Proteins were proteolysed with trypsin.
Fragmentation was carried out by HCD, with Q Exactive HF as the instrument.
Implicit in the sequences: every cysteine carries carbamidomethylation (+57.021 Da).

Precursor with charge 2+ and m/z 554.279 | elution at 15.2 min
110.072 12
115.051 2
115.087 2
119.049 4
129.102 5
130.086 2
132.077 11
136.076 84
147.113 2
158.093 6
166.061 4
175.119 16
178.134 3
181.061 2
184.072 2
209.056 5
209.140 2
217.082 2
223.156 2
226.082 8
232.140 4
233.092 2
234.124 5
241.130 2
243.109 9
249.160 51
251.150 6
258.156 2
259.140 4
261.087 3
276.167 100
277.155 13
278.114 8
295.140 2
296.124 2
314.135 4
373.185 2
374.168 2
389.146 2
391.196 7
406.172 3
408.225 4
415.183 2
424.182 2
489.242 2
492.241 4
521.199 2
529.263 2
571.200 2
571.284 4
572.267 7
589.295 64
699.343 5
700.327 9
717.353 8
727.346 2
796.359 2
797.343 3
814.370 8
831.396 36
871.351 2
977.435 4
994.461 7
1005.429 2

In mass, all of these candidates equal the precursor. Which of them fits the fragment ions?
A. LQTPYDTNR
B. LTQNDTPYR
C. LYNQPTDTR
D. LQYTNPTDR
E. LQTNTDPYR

Answer: C

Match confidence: confident, 99%
Annotated peaks: imm. Y 136.076; y1-NH3 158.093; y1 175.119; TD internal 217.082; NQ internal 243.109; a2 249.160; y2-H2O 258.156; y2 276.167; b2 277.155; YN internal 278.114; PTD-H2O internal 296.124; PTD internal 314.135; b3-H2O 373.185; b3-NH3 374.168; b3 391.196; YNQ internal 406.172; PTDT internal 415.183; y4 492.241; y5-H2O 571.284; y5-NH3 572.267; y5 589.295; b6-H2O 699.343; b6-NH3 700.327; b6 717.353; b7-H2O 814.370; y7 831.396; y8-NH3 977.435; y8 994.461